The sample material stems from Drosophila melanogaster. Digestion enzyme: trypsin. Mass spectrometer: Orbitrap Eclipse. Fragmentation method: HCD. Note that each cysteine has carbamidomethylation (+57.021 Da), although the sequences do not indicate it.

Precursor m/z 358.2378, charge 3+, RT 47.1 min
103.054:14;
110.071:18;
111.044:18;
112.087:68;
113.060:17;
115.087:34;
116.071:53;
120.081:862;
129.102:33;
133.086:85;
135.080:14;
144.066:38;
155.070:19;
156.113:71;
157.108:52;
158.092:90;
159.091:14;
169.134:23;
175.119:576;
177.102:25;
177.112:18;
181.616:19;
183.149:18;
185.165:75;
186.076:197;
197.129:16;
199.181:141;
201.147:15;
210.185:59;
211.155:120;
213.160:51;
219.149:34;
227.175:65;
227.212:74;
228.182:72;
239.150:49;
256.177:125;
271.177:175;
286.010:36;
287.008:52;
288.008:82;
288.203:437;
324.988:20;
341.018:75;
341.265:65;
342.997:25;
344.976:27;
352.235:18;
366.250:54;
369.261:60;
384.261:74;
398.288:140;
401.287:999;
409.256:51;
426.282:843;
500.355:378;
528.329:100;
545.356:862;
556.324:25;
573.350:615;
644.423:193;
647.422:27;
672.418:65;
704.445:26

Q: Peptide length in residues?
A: The peptide is 9 residues long.

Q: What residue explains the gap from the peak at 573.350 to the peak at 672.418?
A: That is a gap of 99.068, so it matches valine (V) (residue mass 99.068).

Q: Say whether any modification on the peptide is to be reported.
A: Negative.

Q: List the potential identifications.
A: {"RVLGFVLLR": "confident"}

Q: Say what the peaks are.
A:
- y1, 175.119
- y2, 288.203
- y3, 401.287
- y3(2+), 201.147
- y4, 500.355
- y5, 647.422
- y6, 704.445
- b2, 256.177
- b3, 369.261
- b4, 426.282
- b5, 573.350
- b6, 672.418
- y1-H2O, 157.108
- y1-NH3, 158.092
- y2-NH3, 271.177
- y3-NH3, 384.261
- b2-NH3, 239.150
- b2-NH3(2+), 120.081
- b4-NH3, 409.256
- b5-NH3, 556.324
- a2, 228.182
- a3, 341.265
- a4, 398.288
- a5, 545.356
- a6, 644.423
- precursor-H2O(3+), 352.235
- VL-CO internal, 185.165
- LL-CO internal, 199.181
- VL internal, 213.160
- LL internal, 227.175
- imm. R-NH3, 112.087

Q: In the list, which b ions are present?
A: b2, b3, b4, b5 and b6.